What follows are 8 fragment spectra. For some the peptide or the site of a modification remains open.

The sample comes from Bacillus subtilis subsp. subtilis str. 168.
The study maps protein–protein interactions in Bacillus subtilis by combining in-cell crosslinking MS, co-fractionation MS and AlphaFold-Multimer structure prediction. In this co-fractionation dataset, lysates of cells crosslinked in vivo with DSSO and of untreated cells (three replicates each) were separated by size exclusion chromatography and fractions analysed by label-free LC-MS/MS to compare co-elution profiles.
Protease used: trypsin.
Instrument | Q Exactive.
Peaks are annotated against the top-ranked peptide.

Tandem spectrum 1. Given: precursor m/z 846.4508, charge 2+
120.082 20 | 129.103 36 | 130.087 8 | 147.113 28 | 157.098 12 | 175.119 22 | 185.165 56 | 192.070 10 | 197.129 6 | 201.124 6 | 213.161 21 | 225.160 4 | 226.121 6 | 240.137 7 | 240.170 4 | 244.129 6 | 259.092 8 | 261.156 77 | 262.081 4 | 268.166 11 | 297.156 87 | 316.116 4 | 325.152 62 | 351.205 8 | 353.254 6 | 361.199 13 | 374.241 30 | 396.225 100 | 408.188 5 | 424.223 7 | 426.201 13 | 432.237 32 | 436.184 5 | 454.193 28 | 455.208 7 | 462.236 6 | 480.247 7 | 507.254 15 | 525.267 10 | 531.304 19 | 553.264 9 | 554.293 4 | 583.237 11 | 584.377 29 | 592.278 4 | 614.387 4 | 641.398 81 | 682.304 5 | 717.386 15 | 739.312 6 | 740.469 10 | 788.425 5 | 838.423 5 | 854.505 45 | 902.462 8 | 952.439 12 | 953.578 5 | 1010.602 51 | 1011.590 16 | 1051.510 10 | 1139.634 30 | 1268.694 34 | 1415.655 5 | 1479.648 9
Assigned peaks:
y1 147.113
y2 261.156
y3 374.241
y5 584.377
y6 641.398
y7 740.469
y8 854.505
y9 953.578
y10 1010.602
y11 1139.634
y12 1268.694
b2 157.098
b5 424.223
b6 553.264
b7 682.304
b10 952.439
b11 1051.510
y1-NH3 130.087
y2-NH3 244.129
a2 129.103
a3 226.121
a5 396.225
a6 525.267
int(EE) 259.092
int(GPI) 268.166
int(EEG) 316.116
int(GN[-17.0265]GL) 325.152
Candidates, best first:
- VGN[-17.0265]GLEEGVNVGPIINK 0.70
Measured neutral mass: 1690.887 Da

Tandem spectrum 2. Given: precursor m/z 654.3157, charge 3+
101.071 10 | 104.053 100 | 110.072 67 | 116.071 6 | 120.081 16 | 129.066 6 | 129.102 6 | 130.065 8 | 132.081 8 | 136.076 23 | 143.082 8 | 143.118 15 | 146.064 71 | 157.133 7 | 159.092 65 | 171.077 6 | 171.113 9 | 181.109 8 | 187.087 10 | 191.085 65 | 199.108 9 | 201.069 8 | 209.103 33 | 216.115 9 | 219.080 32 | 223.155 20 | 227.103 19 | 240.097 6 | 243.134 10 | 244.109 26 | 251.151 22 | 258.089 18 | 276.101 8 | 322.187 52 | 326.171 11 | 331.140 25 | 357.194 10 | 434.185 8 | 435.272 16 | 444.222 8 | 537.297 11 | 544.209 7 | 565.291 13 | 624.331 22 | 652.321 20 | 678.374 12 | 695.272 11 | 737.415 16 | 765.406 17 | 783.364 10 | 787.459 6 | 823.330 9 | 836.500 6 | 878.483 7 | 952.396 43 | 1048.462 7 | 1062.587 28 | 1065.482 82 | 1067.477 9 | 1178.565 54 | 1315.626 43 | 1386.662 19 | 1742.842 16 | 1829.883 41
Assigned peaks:
y7 952.396
y8 1065.482
y9 1178.565
y10 1315.626
y11 1386.662
y14 1742.842
y15 1829.883
b2 219.080
b3 276.101
b7 783.364
y8-NH3 1048.462
b2-H2O 201.069
b3-H2O 258.089
a2 191.085
int(AH) 209.103
int(LAH) 322.187
int(SGWL) 444.222
immonium Q 101.071
immonium M 104.053
immonium H 110.072
immonium Y 136.076
immonium W 159.092
Candidates, best first:
- MSGWLAHILE[+14.0157]QYDNNR 0.50
- MSGWLAHILEQYD[+14.0157]NNR 0.30
Measured neutral mass: 1959.925 Da

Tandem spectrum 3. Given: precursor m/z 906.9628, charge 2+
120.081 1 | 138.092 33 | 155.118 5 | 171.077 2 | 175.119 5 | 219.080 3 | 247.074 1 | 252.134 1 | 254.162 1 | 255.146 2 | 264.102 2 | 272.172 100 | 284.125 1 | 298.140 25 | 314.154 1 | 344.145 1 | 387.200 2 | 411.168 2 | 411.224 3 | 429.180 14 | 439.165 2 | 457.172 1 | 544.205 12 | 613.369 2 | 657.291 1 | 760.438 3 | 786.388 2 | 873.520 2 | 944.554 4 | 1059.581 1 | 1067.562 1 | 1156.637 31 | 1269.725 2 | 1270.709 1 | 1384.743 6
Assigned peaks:
y1 175.119
y2 272.172
y2-H2O 254.162
y2-NH3 255.146
immonium F 120.081
Candidates, best first:
- TGRAGKTGM[+15.9949]AMTFITPR with an M+1 precursor 0.25
- TGRAGKTGMAM[+15.9949]TFITPR with an M+1 precursor 0.20
Measured neutral mass: 1811.911 Da (M+1 peak)

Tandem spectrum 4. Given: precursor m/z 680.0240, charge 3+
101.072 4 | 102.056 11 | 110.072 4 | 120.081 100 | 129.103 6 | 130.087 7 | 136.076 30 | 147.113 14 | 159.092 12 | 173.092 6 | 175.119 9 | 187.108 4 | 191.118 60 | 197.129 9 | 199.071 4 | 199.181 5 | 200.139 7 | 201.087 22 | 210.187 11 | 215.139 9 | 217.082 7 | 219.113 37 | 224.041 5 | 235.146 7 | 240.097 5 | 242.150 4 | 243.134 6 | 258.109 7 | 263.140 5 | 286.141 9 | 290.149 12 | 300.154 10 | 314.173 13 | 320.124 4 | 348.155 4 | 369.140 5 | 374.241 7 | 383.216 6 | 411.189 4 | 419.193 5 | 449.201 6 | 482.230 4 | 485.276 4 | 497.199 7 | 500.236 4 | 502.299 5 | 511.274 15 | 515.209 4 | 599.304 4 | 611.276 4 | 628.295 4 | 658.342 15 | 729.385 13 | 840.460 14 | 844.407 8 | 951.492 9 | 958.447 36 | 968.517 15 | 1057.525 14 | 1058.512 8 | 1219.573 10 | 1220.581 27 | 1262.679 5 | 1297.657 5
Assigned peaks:
y1 147.113
y3 374.241
y4 502.299
y7 840.460
y8 968.517
b3 258.109
b5 515.209
b6 628.295
y1-H2O 129.103
y1-NH3 130.087
y4-NH3 485.276
y8-NH3 951.492
b3-H2O 240.097
b4-H2O 369.140
b5-H2O 497.199
a1 102.056
immonium Q 101.072
Candidates, best first:
- EGAEQIISEIQN[-17.0265]QLQNLK 0.25
- EGAEQIISEIQNQ[-17.0265]LQNLK 0.10
Measured neutral mass: 2037.050 Da

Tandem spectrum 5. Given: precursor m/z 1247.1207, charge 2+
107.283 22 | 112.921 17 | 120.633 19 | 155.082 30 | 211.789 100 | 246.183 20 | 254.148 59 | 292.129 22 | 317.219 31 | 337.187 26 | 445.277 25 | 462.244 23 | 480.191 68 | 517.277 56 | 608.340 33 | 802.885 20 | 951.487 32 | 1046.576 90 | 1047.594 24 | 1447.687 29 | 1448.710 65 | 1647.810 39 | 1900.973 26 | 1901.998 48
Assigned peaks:
y2 246.183
y3 317.219
y4 445.277
y5 608.340
y9 1046.576
y13 1447.687
y15 1647.810
y18 1900.973
b5 462.244
int(PGV) 254.148
Candidates, best first:
- AIGYGMPGVTVN[+0.9840]GNDPLEVYQAVK 0.65
- AIGYGMPGVTVNGN[+0.9840]DPLEVYQAVK 0.20
Measured neutral mass: 2492.227 Da

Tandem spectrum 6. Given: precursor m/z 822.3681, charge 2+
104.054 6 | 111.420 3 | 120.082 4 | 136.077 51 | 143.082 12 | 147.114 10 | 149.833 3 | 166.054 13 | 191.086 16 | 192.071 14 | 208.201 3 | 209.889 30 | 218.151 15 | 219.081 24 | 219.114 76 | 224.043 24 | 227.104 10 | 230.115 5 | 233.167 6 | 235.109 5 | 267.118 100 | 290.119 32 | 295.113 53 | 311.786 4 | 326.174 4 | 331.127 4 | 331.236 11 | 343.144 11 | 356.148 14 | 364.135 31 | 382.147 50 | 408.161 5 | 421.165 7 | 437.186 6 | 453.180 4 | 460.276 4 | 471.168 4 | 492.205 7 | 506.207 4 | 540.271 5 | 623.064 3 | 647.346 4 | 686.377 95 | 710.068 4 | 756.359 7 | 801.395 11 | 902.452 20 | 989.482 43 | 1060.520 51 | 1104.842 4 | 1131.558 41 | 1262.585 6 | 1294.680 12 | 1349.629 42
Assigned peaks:
y1 147.114
y2 218.151
y3 331.236
y4 460.276
y6 686.377
y7 801.395
y8 902.452
y9 989.482
y10 1060.520
y11 1131.558
y12 1262.585
y13 1349.629
b2 295.113
b3 382.147
b3-H2O 364.135
a2 267.118
int(AA) 143.082
int(MS-CO) 191.086
int(MS) 219.081
int(PE) 227.104
int(AAS) 230.115
int(SMA) 290.119
int(PEE) 356.148
int(PEELA) 540.271
immonium M 104.054
immonium Y 136.077
Candidates, best first:
- YMSMAASTDPEELAK 0.99
Precursor mass error: -0.1 ppm
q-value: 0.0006
Measured neutral mass: 1642.722 Da
Specificity: one end was not made by the enzyme

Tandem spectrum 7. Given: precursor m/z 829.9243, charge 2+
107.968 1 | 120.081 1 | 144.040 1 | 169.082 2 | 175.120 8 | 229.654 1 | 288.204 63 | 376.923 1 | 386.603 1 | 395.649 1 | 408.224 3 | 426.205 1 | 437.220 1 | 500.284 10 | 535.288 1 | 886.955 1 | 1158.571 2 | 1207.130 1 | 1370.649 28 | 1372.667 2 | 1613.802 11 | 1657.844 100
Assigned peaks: none
Candidates, best first: no reliable match
Measured neutral mass: 1657.834 Da

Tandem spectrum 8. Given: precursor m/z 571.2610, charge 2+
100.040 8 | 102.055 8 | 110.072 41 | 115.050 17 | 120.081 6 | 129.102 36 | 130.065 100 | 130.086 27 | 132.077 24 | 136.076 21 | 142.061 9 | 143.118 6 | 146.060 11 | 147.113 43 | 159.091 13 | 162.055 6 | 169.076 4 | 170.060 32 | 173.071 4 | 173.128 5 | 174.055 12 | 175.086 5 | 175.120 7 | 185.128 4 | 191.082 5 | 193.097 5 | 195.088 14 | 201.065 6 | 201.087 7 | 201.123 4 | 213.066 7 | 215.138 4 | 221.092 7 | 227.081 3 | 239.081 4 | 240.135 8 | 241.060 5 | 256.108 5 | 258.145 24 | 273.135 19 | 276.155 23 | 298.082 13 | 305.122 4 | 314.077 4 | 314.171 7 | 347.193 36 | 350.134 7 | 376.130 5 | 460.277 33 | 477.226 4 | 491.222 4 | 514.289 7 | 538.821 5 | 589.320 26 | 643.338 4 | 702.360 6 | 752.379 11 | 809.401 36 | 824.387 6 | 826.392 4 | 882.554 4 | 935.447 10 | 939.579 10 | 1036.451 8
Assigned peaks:
y1 147.113
y2 276.155
y3 347.193
y4 460.277
y5 589.320
y6 752.379
y7 809.401
y1-H2O 129.102
y1-NH3 130.086
y2-H2O 258.145
a2 305.122
int(ELA) 314.171
int(GYE) 350.134
immonium E 102.055
immonium Y 136.076
immonium W 159.091
Candidates, best first:
- NW[+31.9898]GYELAEK 0.90
Precursor mass error: -1.1 ppm
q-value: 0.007
Measured neutral mass: 1140.507 Da